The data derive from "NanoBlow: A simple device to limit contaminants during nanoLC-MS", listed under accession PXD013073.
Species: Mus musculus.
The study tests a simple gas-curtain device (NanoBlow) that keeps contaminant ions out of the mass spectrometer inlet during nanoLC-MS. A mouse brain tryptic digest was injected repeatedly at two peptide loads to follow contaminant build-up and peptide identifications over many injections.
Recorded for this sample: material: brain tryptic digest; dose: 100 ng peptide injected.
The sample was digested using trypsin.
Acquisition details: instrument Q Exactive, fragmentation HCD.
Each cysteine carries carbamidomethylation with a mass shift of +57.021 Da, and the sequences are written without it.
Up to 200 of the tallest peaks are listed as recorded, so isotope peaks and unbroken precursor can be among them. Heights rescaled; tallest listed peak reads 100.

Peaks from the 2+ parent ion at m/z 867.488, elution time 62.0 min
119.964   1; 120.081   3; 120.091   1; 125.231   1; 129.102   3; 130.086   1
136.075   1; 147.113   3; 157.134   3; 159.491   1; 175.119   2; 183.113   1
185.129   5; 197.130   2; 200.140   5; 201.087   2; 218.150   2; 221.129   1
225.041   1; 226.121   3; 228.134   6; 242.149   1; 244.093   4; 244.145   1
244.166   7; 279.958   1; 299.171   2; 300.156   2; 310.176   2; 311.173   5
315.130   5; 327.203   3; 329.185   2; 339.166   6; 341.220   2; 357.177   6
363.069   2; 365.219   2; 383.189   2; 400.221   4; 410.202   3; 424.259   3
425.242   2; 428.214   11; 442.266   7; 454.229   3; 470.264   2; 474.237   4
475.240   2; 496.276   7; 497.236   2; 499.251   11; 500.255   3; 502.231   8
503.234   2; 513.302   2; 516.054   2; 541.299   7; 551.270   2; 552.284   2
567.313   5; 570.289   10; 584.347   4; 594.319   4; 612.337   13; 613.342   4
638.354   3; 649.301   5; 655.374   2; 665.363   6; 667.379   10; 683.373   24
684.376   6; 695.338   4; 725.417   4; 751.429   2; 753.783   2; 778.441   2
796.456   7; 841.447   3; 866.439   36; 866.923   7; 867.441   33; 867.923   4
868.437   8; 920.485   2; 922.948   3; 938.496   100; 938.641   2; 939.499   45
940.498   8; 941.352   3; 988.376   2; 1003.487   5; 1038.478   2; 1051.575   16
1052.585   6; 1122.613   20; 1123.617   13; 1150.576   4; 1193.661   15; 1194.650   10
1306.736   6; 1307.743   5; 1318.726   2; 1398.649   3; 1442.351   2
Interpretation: ALGGELAAIPSSPQPTPK (0.99)
Chemical formula: C77H128N20O25 | Calculated mass: 1732.9359 Da | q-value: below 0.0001 | Protein: Protein piccolo (Pclo, Q9QYX7) | Residues: 588-605 | Stretches of unproven order: A1-L2, P13-Q14, P15-T16
Explained peaks: y1+ (147.113); y2+ (244.166); y4+ (442.266); y6+ (667.379); y8+ (841.447); y9+ (938.496); y10+ (1051.575); y11+ (1122.613); y12+ (1193.661); y13+ (1306.736); b2+ (185.129); b3+ (242.149); b4+ (299.171); b5+ (428.214); b6+ (541.299); b7+ (612.337); b8+ (683.373); b9+ (796.456); y1-H2O+ (129.102); y1-NH3+ (130.086); y3-H2O+ (327.203); y4-H2O+ (424.259); y4-NH3+ (425.242); y9-H2O+ (920.485); b5-H2O+ (410.202); b7-H2O+ (594.319); b8-H2O+ (665.363); b9-H2O+ (778.441); a2+ (157.134); a5+ (400.221); a6+ (513.302); a8+ (655.374); internal PQ (226.121); internal LGG (228.134); internal GGE (244.093); internal GEL (300.156); internal LGGE (357.177); internal PSSPQ (497.236); b7+ 13C (613.342); b8+ 13C (684.376); y9+ 13C (939.499); y9+ 13C2 (940.498); y10+ 13C (1052.585); y11+ 13C (1123.617); y13+ 13C (1307.743)